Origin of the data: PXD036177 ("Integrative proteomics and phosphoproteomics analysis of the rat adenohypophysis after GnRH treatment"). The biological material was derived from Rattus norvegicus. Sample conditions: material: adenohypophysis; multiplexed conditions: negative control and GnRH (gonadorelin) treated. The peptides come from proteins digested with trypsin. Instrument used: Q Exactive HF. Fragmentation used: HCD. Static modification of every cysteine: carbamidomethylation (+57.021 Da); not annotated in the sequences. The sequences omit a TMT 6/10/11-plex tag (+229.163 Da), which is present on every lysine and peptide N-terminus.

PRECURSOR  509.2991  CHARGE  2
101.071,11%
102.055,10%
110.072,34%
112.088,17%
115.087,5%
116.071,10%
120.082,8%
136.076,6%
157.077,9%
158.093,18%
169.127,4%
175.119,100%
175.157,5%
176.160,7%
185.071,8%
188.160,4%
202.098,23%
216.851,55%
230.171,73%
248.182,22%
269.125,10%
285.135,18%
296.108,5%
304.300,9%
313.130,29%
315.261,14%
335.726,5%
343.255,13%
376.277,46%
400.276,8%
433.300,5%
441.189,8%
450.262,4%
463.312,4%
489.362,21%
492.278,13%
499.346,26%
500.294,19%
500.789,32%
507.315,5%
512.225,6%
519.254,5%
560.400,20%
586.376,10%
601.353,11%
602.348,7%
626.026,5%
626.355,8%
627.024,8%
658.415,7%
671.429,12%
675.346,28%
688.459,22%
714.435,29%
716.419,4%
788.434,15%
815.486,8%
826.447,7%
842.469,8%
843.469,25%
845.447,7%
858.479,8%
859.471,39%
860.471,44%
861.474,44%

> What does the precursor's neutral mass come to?
Applying (m/z − 1.00728) × 2 yields 1016.584 Da.

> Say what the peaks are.
| m/z | ion |
|---|---|
| 101.071 | Imm-Q |
| 102.055 | Imm-E |
| 112.088 | Imm-R-NH3 |
| 158.093 | y1-NH3 |
| 175.119 | y1 |
| 230.171 | whole tag |
| 315.261 | a1 |
| 343.255 | b1 |
| 400.276 | b2 |
| 499.346 | b3 |
| 500.294 | p-H2O++ |
| 500.789 | p-NH3++ |
| 519.254 | y4 |
| 586.376 | b4 |
| 675.346 | y6 |
| 714.435 | b5 |
| 826.447 | b6-NH3 |

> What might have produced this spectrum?
LGVSQER
Posterior probability: 98%
Other candidates: none close